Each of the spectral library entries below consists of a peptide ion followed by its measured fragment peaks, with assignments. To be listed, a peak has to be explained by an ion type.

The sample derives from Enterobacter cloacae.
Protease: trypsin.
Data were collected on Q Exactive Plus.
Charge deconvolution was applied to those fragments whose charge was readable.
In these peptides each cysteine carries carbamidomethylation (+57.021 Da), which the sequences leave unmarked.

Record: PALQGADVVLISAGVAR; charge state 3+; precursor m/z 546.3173
(158.093,7) y1-NH3;
(169.098,4) b2;
(175.119,38) y1;
(228.134,3) internal-AGV;
(246.157,3) y2;
(343.163,3) internal-GADV;
(345.226,5) y3;
(402.247,36) y4;
(410.242,11) b4;
(473.285,29) y5;
(538.304,7) b6;
(542.305,3) y6-H2O;
(560.318,100) y6;
(653.326,43) b7;
(673.402,58) y7;
(734.387,3) b8-H2O;
(752.397,52) b8;
(786.486,37) y8;
(833.457,2) b9-H2O;
(851.465,46) b9;
(885.561,3) y9;
(964.547,16) b10
Confidence: almost certain, 99%